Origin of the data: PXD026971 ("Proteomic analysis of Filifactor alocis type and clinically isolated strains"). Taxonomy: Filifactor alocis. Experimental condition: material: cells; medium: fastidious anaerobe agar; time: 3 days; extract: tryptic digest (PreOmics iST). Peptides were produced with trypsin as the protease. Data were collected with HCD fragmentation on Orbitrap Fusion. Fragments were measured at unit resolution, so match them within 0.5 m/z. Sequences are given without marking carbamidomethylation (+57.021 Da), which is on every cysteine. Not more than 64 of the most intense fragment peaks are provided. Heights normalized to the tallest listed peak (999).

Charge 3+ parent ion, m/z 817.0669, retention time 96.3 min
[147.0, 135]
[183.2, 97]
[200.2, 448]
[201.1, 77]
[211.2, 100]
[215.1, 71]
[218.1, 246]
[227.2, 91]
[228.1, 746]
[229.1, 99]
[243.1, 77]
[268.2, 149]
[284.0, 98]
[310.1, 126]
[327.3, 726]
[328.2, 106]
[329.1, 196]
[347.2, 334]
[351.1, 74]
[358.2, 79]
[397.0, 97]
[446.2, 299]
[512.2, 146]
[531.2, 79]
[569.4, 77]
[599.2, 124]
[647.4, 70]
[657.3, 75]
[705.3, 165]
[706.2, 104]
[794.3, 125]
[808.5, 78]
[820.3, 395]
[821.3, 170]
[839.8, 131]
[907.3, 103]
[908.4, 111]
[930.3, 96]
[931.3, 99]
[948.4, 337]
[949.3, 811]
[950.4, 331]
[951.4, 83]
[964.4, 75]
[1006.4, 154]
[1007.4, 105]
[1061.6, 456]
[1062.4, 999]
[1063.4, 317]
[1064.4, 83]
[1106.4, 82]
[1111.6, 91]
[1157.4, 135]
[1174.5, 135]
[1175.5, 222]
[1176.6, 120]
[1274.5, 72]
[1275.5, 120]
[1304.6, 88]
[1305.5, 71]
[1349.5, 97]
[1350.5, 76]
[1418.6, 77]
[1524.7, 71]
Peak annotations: 147.0 y1 | 218.1 y2 | 347.2 y3 | 446.2 y4 | 705.3 y6 | 820.3 y7 | 949.3 y8 | 1062.4 y9 | 1175.5 y10 | 1304.6 y11 | 1524.7 y13 | 1111.6 y20^2+ | 228.1 b2 | 327.3 b3 | 1274.5 b12 | 329.1 y3-H2O | 931.3 y8-H2O | 1157.4 y10-H2O | 310.1 b3-NH3 | 908.4 b9-NH3 | 964.4 b10-H2O | 200.2 a2 or y2-H2O | 821.3 y7 isotope | 950.4 y8 isotope | 1063.4 y9 isotope | 1176.6 y10 isotope | 1305.5 y11 isotope
Candidate: NLVPLGEDSGYELLEDCVVEAK [high]
PTMs: only the fixed ones
Calculated monoisotopic mass: 2448.1730 Da
Mass error: +2.4 ppm
Bonds covered: 13 of 21
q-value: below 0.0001
Protein: Metallo-beta-lactamase domain protein (HMPREF0389_01405, D6GTG7)
Protein positions: 354-375